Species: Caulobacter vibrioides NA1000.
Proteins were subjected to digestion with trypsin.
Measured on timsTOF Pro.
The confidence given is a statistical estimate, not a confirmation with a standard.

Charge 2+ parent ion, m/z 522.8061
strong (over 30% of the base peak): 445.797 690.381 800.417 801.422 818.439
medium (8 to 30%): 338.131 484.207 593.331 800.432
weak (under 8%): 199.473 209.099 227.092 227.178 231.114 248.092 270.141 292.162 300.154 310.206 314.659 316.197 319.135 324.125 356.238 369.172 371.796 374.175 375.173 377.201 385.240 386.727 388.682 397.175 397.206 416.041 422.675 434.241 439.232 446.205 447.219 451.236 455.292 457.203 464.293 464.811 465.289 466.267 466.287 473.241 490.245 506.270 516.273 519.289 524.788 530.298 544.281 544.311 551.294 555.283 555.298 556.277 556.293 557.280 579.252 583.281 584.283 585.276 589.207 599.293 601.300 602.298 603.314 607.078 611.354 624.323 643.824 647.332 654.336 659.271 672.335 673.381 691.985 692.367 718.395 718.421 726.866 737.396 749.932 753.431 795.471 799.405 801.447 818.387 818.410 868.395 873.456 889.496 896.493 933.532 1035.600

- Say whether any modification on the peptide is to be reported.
  The answer is no.

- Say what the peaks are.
    464.293 y4
  593.331 y5 +E
  690.381 y6 +P
  818.439 y7 +Q
  466.267 y8++ +I
  227.178 b2 +LI
  800.432 y7-H2O
  801.422 y7-NH3
  374.175 PEF internal
  473.241 PEFV internal
  544.281 PEFVA internal

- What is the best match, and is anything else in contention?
    LIQPEFVAK: secure